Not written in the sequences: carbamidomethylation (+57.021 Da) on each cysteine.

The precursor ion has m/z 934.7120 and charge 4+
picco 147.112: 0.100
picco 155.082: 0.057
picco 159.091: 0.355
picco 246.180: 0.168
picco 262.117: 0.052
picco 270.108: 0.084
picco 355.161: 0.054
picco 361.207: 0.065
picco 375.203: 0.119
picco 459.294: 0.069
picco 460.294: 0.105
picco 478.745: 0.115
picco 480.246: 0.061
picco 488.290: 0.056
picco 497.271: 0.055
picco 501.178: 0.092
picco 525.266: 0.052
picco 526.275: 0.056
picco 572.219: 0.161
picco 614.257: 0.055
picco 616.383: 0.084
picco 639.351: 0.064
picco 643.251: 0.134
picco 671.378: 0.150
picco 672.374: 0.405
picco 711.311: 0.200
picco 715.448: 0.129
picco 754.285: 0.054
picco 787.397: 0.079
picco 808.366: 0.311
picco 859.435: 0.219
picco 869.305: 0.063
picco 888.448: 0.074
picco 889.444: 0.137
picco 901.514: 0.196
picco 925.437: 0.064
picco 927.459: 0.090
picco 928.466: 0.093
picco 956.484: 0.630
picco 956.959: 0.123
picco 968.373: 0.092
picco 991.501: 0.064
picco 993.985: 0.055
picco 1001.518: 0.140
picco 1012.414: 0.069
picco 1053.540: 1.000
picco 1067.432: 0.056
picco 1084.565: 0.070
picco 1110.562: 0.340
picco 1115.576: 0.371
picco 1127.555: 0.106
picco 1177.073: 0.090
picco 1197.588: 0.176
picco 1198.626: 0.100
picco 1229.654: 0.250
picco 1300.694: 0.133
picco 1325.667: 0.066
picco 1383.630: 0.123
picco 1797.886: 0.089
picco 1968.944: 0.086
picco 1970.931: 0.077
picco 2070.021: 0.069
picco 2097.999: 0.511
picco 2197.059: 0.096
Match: KLFNLVGEPSIHCTSNDGQVGVWSGPPPQCIDVK (confidence 99%)
PTMs: only the fixed ones
Formula: C164H255N45O51S2
Calculated monoisotopic mass: 3734.8185 Da
Error: +0.1 ppm
Matched intensity: 55%
Bond coverage: 17 of 33
Protein: Complement component receptor 1-like protein (Cr1l, A0A9J7G080)
Position in protein: 202-235
Protein's organism: Cricetulus griseus
Annotated peaks: y1 147.112; int(GP) 155.082; immonium W 159.091; y2 246.180; int(FN) 262.117; y3 361.207; int(LFN) 375.203; y8^2 478.745; int(PQCID) 614.257; b5 616.383; int(PPQCID) 711.311; b6 715.448; y7 859.435; b8 901.514; b26^3 927.459; y8 956.484; b17^2 956.959; y9 1053.540; y10 1110.562; b21^2 1127.555; b22^2 1177.073; y11 1197.588; b16 1797.886; b19 2097.999; b20 2197.059

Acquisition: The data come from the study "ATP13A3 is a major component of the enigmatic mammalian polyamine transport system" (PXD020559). Organism: Cricetulus griseus. Digestion enzyme: trypsin. Note that the instrument was Q Exactive HF. Fragment peaks have been charge-reduced to 1+ wherever their charge could be determined.